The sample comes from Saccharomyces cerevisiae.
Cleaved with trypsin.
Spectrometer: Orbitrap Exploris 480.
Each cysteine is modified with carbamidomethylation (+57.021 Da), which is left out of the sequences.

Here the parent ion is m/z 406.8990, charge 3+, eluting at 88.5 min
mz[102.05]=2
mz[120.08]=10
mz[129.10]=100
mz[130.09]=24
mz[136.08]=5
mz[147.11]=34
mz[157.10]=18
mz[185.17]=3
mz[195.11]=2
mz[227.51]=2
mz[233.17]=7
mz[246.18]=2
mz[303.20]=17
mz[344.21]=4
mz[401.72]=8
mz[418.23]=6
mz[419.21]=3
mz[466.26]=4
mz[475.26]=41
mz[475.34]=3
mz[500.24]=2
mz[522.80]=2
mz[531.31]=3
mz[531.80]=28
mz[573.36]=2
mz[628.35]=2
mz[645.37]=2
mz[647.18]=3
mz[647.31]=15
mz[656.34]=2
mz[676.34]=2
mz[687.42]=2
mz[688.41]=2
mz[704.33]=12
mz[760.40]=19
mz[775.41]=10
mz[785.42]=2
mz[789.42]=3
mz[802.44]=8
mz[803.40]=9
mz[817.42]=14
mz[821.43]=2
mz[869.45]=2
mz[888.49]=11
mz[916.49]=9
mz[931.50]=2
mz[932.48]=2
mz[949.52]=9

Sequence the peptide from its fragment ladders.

The 3+ precursor ion, m/z 406.8990, has neutral mass 1217.675 Da.

y ions in order from the C-terminus, measured from water plus a proton (19.018):
y1 147.11: +128.09 = K
y2 246.18: +99.07 = V
y3 303.20: +57.02 = G
y4 418.23: +115.03 = perhaps D
y5 531.31: +113.08 = L/I
y6 687.42: +156.11 = R
y7 802.44: +115.02 = D
y8 949.52: +147.08 = F
From: last y ion; to: whole peptide (MH+); difference: 269.16 = a stretch of undetermined residues

b ions in order from the N-terminus, measured from a proton (1.007):
b? 157.10: +156.09 = a gap, perhaps R, or G + V
b? 916.49: +759.39 = a stretch of undetermined residues
The gap from the last b ion to the whole peptide (MH+, less water) is 284.18, which corresponds to a gap, perhaps K + R

Between the cleavages of b 157.10 and y 949.52, by the precursor mass: 113.07 = L/I

So far the sequence reads [156.09 Da]LFDRL[115.03 Da]GVK, with masses in place of the unread parts. L stands for leucine or isoleucine, which have the same mass.

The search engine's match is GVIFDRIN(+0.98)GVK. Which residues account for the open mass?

156.09 = GV (calculated 156.090)
115.03 = N(+0.98) (calculated 115.027)
Calculated mass 1217.677 Da; observed 1217.675 Da.

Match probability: 99%
Annotation: 129.10 [a2] | 475.26 [y8++] | 147.11 [y1] | 531.80 [y9++] | 130.09 [y1-NH3] | 157.10 [b2] | 303.20 [y3] | 888.49 [a8] | 120.08 [Imm-F] | 949.52 [y8] | 916.49 [b8] | 802.44 [y7] | 401.72 [y7++] | 418.23 [y4] | 344.21 [y6++] | 466.26 [y8-H2O++] | 531.31 [y5] | 419.21 [int(FDR)] | 932.48 [y8-NH3] | 931.50 [y8-H2O] | 522.80 [y9-H2O++] | 785.42 [y7-NH3] | 687.42 [y6] | 246.18 [y2]